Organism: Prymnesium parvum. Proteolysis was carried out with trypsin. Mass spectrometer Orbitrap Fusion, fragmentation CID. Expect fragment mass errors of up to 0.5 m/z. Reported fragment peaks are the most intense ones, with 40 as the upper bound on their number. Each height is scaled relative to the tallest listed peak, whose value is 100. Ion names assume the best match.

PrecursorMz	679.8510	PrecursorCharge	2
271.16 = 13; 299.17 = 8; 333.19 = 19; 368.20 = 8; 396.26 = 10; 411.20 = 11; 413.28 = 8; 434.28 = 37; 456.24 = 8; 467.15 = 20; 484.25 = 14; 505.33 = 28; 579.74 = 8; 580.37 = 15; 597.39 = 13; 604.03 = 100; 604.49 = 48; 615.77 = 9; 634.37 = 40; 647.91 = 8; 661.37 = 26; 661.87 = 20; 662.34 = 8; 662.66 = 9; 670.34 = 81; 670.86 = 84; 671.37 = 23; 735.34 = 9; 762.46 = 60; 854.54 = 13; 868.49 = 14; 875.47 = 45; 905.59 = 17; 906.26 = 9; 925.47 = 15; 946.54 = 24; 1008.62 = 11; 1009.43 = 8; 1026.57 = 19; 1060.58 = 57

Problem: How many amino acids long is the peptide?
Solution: 14 amino acid residues.

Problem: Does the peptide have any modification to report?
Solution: No.

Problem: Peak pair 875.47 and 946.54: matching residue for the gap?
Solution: With a residue mass of 71.04, alanine (A) matches the gap of 71.07.

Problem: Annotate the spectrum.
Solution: 333.19: y3, 434.28: y4, 505.33: y5, 634.37: y6, 762.46: y7, 875.47: y8, 946.54: y9, 1060.58: y10, 615.77: y12^2, 299.17: b4, 413.28: b5, 484.25: b6, 597.39: b7, 854.54: b9, 925.47: b10, 1026.57: b11, 396.26: b5-NH3, 580.37: b7-NH3, 1008.62: b11-H2O, 271.16: a4, 456.24: a6, 670.86: p-H2O^2, 1009.43: b11-H2O+i

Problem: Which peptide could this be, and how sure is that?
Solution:
1. GAGINALQEATGTR [99%]

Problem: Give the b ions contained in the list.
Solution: b4, b5, b6, b7, b9, b10 and b11.

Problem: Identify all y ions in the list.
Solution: y3, y4, y5, y6, y7, y8, y9, y10 and y12.

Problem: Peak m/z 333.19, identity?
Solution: m/z 333.19 = y3; the last 3 residues (GTR), charge 1+.

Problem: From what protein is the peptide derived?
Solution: K Homology domain-containing protein (AB1Y20_010444, A0AB34IRI1), residues 119 to 132.